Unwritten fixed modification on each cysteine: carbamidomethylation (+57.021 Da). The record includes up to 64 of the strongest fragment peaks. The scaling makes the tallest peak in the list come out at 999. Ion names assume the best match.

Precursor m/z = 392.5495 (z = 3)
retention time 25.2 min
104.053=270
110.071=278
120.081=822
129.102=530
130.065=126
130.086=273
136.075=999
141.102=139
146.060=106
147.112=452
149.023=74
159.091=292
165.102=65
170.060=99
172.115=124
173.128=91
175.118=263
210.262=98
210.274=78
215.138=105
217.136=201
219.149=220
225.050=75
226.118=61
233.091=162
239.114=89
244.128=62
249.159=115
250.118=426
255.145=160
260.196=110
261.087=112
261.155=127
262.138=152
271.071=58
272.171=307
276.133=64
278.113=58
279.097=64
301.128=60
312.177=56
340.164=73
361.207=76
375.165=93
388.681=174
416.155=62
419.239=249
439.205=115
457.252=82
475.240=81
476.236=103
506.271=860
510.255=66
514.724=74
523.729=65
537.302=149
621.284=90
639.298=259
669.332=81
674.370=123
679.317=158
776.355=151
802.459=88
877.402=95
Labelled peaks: {"b9-H2O++": 506.27, "y1-H2O+": 129.10, "y1+": 147.11, "y1-NH3+": 130.09, "imm. M": 104.05, "a2+": 217.14, "y6+": 674.37, "y2+": 260.20, "y7+": 802.46, "y8-H2O++": 457.25}
What it could be:
#1 MIEKDDALLK 0.90
Mods: none
Molecular formula: C51H90N12O17S
Calculated mass: 1174.6268 Da
Explained intensity: 26%
Backbone bonds with an ion: 4 of 9
Further peaks fit a co-eluting peptide: IWTHYDVDK (3+), giving y2+ 262.14, y3+ 361.21, y4+ 476.24, y5+ 639.30, y6+ 776.36, y7+ 877.40

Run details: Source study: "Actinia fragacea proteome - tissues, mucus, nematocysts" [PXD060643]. Sample species: Actinia fragacea. Sample conditions: extract: SDT buffer protein extract, trypsin digest. Digestion protease: trypsin. Run on Q Exactive HF.